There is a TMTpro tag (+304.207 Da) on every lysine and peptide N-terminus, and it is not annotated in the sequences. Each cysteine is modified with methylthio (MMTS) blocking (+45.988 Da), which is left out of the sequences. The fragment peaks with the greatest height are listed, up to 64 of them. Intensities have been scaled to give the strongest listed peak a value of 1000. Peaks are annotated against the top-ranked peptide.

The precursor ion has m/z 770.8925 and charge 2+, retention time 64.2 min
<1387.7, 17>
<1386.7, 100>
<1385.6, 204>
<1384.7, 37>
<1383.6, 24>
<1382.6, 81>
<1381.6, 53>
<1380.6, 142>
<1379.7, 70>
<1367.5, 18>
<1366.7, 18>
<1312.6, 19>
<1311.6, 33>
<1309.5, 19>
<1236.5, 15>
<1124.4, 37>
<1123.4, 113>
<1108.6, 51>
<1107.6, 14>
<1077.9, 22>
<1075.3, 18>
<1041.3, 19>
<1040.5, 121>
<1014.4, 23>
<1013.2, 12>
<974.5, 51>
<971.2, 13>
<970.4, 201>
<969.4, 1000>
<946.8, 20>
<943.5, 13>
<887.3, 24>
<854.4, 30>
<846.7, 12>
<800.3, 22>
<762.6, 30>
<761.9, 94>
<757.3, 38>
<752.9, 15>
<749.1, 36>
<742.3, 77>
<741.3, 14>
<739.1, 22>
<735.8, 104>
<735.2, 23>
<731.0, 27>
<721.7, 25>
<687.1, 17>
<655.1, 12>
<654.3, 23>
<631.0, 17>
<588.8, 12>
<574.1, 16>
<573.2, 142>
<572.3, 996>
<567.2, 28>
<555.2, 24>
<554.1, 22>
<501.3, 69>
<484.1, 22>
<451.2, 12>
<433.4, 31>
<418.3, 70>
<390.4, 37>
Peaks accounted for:
- 501.3: y4
- 572.3: y5
- 800.3: y7
- 887.3: y8
- 974.5: y9
- 1123.4: y10
- 418.3: b1
- 567.2: b2
- 654.3: b3
- 854.4: b5
- 969.4: b6
- 1040.5: b7
- 1366.7: b10
- 484.1: y4-NH3
- 555.2: y5-NH3
- 390.4: a1
- 761.9: p-H2O++
- 573.2: y5 13C
- 655.1: b3 13C
- 970.4: b6 13C
- 1041.3: b7 13C
- 1124.4: y10 13C
- 1367.5: b10 13C
Proposed sequence: LCSSLDAPQTR
Confidence: very strong
PTMs: only the fixed ones; Formula: C57[13C]7H110N16[15N]2O21S2; Precursor error: -0.4 ppm; Matched intensity: 67%; Backbone bonds with an ion: 8 of 10; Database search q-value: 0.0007; From protein: Netrin receptor UNC5C (UNC5C, O95185); Location: 852-862; Precursor neutral mass: 1539.770 Da; Order taken from the database: P8-T10

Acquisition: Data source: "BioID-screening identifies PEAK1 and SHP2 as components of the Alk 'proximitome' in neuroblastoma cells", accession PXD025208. The sample was taken from Homo sapiens. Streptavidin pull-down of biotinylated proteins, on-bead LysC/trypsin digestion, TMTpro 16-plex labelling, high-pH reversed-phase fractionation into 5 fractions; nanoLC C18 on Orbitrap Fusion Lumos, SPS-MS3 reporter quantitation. Digestion: trypsin. Note that the data were acquired on Orbitrap Fusion Lumos with CID fragmentation. Fragment m/z values are accurate only to about 0.5.